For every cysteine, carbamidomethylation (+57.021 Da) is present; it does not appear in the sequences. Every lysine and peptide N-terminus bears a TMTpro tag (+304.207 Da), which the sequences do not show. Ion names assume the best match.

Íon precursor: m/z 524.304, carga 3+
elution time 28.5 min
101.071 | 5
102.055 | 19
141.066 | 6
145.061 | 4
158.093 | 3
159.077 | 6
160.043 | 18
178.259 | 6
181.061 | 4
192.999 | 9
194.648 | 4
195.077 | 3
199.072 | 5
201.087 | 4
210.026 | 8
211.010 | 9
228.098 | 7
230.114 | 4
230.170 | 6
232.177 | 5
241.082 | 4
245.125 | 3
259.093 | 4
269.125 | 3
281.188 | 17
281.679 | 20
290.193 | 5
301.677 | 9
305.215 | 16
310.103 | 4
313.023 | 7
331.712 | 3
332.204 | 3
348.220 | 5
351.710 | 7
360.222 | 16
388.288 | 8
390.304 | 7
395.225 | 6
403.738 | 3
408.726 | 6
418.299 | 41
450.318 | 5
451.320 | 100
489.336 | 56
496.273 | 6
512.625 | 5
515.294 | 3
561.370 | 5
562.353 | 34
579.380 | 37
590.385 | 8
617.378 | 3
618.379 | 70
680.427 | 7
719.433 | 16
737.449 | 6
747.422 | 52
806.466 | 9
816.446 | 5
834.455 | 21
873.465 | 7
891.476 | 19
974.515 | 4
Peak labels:
mz,ion
451.320,y1
579.380,y2
290.193,y2++
680.427,y3
737.449,y4
418.299,b1
489.336,b2
618.379,b3
747.422,b4
834.455,b5
891.476,b6
561.370,y2-H2O
562.353,y2-NH3
281.679,y2-NH3++
331.712,y3-H2O++
332.204,y3-NH3++
719.433,y4-H2O
360.222,y4-H2O++
806.466,y5-H2O
403.738,y5-H2O++
816.446,b5-H2O
873.465,b6-H2O
974.515,b7-H2O
390.304,a1
590.385,a3
141.066,int GT-H2O
145.061,int SG
159.077,int GT
201.087,int AE
230.114,int TQ
241.082,int EE-H2O
259.093,int EE
101.071,imm. Q
102.055,imm. E
305.215,intact tag
Candidates:
1) LAEESGTQK (near certain)
Formula: C55[13C]14H117N13[15N]4O23
Share of listed intensity explained: 77%
Protein: Titin (Ttn, A2ASS6)
Position in protein: 4224-4232
Protein's organism: Mus musculus
Order not fixed by the main ion series: none

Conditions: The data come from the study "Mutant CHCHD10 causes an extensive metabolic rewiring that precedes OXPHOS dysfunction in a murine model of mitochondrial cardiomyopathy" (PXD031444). Species: Mus musculus. Sample conditions: material: heart. Digestion enzyme: trypsin. MS2 spectra: HCD, acquired on Orbitrap Fusion Lumos.